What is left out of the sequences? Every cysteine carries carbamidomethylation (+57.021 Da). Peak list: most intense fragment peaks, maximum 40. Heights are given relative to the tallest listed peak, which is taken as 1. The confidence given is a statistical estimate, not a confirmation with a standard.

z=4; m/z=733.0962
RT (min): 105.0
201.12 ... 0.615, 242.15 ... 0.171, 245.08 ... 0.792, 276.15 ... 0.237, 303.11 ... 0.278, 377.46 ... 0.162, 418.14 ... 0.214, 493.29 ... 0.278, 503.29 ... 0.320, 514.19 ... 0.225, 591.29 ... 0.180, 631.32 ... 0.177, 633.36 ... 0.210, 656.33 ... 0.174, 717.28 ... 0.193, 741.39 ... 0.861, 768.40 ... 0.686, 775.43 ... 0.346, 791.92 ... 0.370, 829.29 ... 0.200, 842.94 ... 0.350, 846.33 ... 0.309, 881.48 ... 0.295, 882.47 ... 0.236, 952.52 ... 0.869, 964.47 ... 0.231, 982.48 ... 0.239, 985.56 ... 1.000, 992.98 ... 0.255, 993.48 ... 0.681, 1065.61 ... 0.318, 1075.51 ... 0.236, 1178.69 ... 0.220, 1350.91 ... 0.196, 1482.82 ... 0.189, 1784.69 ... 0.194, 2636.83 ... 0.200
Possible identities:
- NGMDLADEVGDETTGDMLLAIHQNIEK (confidence 99%)
Elemental formula: C121H197N33O47S2
Precursor error: +2.6 ppm
Explained intensity: 54%
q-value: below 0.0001
Order taken from the database: N1-M3, L5-D7, D11-T13, G15-M17, H22-Q23, N24-I25, E26-K27
Assignments:
* 952.52 = y8
* 741.39 = y13^2+
* 245.08 = DE internal
* 768.40 = y6
* 791.92 = y14^2+
* 503.29 = y4
* 1065.61 = y9
* 846.33 = b8
* 881.48 = y7
* 303.11 = b3
* 992.98 = y18^2+
* 276.15 = y2
* 964.47 = y17^2+
* 514.19 = b5-NH3
* 1178.69 = y10
* 418.14 = b4
* 829.29 = b8-NH3
* 717.28 = b7
Likely interfering peptide: AGIEITDICLQPLAAGSAALSK, 3+, precursor 733.73. Ions: b3 242.15, y7 633.36, y9 775.43, y11 985.56

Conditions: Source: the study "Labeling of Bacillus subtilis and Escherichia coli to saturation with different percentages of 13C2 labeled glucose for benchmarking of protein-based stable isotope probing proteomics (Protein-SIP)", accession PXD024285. Organisms in this study: Escherichia coli and Bacillus subtilis subsp. subtilis 6051-HGW. Benchmark for protein-based stable isotope probing: Escherichia coli and Bacillus subtilis pure cultures were grown to saturation labeling with glucose in which 0 to 10% was replaced by single-carbon labeled 13C2 glucose (eight levels, triplicate cultures). Proteomes were measured to test algorithms estimating 13C content of peptides. Sample conditions: strain: ATCC 6051; material: cells; medium: Bacillus minimal medium with glucose; treatment: glucose-2-13C labeling; dose: 0% 13C2 glucose (natural abundance). Enzyme: trypsin. Which instrument and fragmentation? Q Exactive Plus and HCD.